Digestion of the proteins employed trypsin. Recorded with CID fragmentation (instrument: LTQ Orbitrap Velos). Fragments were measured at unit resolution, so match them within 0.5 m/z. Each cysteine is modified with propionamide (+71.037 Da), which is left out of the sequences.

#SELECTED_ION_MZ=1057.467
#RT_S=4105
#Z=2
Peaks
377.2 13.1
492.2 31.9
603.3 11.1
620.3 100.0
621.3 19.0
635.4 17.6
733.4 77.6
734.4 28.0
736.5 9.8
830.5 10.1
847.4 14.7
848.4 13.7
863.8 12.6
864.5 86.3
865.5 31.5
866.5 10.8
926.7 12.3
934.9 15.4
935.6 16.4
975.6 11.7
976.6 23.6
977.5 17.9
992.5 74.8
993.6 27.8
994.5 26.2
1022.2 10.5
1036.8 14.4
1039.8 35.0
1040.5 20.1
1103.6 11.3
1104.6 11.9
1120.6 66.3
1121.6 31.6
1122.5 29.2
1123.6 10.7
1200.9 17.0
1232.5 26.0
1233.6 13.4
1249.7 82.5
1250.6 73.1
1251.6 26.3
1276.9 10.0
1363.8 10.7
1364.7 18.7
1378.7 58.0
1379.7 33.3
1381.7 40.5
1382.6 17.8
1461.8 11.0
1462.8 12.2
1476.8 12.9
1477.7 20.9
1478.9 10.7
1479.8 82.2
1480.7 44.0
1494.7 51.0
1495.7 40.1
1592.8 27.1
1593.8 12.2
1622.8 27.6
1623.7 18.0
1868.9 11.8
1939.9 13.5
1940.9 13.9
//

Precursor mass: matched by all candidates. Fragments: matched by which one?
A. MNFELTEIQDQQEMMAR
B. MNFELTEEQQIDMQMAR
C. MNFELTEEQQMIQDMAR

C fits best. Matched b and y ion counts: 12 for A, 19 for B and 21 for C.

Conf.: very strong
Peak assignments:
- y5, 620.3
- y7, 864.5
- y10, 1249.7
- y12, 1479.8
- y6, 733.4
- y8, 992.5
- y9, 1120.6
- y11, 1378.7
- b12, 1494.7
- y12 isotope, 1480.7
- b11, 1381.7
- b12 isotope, 1495.7
- y11 isotope, 1379.7
- y4, 492.2
- y9 isotope, 1121.6
- y6 isotope, 734.4
- y8 isotope, 993.6
- b13, 1622.8
- y13, 1592.8
- b12-NH3, 1477.7
- y5 isotope, 621.3
- b11-NH3, 1364.7
- b13 isotope, 1623.7
- b11 isotope, 1382.6
- b5, 635.4
- b7-H2O or y7-NH3, 847.4
- b16 isotope, 1940.9
- b16, 1939.9
- y3, 377.2
- b12-H2O, 1476.8
- y13 isotope, 1593.8
- b9-H2O, 1104.6
- b15 or y15, 1868.9
- y8-NH3, 975.6
- y9-NH3, 1103.6
- y5-NH3, 603.3
- b6, 736.5